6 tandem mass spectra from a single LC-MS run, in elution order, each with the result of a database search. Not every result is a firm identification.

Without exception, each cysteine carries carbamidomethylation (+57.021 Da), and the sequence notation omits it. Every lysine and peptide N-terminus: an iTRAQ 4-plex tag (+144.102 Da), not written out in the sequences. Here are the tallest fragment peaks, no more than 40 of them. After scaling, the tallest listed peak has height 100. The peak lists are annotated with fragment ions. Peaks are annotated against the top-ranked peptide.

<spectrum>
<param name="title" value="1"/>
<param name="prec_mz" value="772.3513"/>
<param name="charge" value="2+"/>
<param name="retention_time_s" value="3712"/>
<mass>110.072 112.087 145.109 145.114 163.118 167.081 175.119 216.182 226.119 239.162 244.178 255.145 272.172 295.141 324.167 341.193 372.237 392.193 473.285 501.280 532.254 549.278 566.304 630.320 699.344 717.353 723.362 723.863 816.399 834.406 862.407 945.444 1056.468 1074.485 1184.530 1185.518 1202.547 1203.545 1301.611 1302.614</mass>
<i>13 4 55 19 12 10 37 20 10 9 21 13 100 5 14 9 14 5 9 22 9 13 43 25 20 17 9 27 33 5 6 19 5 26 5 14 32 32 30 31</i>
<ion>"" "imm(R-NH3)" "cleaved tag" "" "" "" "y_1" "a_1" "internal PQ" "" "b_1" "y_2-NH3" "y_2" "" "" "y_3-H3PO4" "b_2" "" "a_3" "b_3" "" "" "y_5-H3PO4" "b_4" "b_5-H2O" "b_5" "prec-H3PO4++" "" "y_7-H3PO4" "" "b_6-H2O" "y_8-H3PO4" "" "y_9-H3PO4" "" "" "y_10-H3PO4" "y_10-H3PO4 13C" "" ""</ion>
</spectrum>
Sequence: VQEESYPQS[+79.9663]PR
Reliability: near certain
Close rivals: nothing close

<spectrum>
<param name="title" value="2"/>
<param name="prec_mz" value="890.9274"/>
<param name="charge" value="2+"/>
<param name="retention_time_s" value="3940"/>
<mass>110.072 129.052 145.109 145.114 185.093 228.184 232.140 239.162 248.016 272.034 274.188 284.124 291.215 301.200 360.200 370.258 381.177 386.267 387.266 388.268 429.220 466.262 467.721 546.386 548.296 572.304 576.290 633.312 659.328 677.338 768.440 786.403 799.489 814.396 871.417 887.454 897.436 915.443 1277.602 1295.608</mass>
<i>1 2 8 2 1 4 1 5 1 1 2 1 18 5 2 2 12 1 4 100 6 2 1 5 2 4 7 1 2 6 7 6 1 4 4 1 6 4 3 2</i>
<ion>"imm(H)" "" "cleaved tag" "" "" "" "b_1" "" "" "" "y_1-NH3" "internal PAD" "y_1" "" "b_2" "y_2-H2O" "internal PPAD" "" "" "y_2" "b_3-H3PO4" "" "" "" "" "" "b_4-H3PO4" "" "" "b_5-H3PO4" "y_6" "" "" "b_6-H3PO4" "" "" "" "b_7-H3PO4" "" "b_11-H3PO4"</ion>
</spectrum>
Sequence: SQS[+79.9663]FTHTPPADPK
Reliability: very likely
Close rivals: nothing close

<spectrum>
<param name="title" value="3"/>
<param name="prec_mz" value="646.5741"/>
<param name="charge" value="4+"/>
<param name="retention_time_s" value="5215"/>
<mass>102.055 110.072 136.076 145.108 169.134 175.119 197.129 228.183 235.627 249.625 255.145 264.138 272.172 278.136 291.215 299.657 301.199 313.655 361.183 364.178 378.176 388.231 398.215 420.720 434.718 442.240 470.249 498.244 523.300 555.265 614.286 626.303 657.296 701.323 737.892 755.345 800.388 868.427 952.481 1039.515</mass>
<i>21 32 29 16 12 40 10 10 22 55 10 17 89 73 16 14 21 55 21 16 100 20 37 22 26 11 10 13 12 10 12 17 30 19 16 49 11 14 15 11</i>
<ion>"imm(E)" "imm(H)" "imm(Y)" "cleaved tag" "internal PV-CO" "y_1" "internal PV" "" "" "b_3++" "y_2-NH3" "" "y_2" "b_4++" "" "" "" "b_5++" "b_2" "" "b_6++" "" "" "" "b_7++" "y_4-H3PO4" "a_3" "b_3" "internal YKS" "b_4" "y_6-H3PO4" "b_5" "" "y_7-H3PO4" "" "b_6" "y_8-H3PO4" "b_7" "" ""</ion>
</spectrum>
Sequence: TDHGAEIVYKSPVVSGDTS[+79.9663]PR
Reliability: very likely
Close rivals: TDHGAEIVYKSPVVSGDT[+79.9663]SPR (long shot)

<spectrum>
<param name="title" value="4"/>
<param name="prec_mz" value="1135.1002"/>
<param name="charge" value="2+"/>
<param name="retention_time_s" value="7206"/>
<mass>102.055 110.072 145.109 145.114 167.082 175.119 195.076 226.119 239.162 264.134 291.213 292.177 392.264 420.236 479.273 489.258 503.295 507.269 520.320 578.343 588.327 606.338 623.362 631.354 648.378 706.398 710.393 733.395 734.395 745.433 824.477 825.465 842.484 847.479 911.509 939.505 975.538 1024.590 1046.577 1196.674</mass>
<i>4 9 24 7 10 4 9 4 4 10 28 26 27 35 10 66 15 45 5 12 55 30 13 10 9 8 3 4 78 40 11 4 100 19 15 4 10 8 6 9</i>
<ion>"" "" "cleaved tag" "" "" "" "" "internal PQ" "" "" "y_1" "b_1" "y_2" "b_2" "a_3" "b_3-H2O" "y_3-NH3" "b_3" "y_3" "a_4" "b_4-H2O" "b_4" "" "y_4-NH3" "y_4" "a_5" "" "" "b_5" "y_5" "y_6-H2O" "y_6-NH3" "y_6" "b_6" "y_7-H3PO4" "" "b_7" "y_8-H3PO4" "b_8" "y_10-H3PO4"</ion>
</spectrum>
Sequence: FQSVQIQATLS[+79.9663]PPQQTK
Reliability: near certain
Close rivals: nothing close

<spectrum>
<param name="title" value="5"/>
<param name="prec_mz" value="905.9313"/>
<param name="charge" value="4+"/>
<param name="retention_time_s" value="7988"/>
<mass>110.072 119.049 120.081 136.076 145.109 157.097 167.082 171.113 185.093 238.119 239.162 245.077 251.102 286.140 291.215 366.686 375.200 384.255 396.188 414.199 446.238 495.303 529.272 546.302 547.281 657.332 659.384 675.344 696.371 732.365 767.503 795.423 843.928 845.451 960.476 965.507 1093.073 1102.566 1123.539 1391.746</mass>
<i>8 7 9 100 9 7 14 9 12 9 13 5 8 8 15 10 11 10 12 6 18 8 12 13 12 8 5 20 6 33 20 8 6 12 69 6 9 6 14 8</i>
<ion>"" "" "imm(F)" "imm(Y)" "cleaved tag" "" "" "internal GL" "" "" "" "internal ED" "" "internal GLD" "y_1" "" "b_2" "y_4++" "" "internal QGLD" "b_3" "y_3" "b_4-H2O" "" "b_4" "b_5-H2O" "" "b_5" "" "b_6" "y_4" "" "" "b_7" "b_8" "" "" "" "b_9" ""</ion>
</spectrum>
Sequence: TEATQGLDYVPS[+79.9663]AGTIS[+79.9663]PTSSLEEDKGFK
Reliability: long shot
Close rivals: TEATQGLDYVPSAGTIS[+79.9663]PTS[+79.9663]SLEEDKGFK (long shot); TEATQGLDYVPSAGTIS[+79.9663]PTSS[+79.9663]LEEDKGFK (long shot); TEATQGLDYVPSAGT[+79.9663]IS[+79.9663]PTSSLEEDKGFK (long shot)

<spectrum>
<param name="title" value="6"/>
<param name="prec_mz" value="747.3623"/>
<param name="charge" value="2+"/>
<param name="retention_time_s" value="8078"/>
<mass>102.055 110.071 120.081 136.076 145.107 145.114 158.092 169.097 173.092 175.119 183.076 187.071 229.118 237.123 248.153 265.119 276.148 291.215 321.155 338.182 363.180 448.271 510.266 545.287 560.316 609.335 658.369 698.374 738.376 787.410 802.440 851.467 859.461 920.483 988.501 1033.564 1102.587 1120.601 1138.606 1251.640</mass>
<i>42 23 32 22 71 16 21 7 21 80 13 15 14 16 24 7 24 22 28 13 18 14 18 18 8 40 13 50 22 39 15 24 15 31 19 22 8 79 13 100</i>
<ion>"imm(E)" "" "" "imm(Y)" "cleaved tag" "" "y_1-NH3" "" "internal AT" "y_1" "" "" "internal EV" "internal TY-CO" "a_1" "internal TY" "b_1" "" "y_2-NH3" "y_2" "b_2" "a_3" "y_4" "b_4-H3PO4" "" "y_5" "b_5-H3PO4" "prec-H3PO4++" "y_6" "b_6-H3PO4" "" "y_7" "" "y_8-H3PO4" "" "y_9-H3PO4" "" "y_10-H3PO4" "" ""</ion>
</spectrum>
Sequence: MSLS[+79.9663]LEVATYR
Reliability: near certain
Close rivals: nothing close

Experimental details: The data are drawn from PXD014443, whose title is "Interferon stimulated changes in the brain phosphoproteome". Source species: Mus musculus. The sample: material: primary astrocytes; extract: singly phosphorylated peptides; fraction: 2. Proteolytic enzyme: trypsin. The mass spectrometer used for acquisition was Q Exactive.